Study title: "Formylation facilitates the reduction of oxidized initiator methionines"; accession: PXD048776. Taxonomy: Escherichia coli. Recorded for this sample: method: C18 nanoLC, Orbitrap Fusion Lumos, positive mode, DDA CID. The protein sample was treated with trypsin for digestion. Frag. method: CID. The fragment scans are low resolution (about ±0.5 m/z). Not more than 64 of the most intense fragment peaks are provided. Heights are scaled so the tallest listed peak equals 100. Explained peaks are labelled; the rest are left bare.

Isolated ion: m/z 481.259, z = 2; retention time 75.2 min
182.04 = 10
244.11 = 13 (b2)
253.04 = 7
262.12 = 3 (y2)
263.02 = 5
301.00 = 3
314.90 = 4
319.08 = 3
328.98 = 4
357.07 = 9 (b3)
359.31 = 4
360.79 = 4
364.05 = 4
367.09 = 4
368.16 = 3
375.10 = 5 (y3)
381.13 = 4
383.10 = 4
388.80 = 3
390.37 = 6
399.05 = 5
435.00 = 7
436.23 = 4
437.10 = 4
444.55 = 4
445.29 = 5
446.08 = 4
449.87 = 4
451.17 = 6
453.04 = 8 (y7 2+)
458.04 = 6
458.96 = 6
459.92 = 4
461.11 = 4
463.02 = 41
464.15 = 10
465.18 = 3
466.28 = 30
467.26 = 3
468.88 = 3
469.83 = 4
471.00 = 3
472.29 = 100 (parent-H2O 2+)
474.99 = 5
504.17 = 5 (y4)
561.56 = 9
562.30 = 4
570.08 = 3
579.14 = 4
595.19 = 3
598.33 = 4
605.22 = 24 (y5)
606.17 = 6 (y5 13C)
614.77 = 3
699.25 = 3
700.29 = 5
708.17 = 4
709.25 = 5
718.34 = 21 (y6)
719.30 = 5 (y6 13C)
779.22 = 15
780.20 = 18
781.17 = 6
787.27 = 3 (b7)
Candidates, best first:
- GWLTELSR (99%)
Mods: none
Chemical formula: C43H68N12O13
Intensity explained: 39%
Cleavages seen: 7 of 7
Precursor neutral mass: 960.503 Da
Residues the ladder does not order: none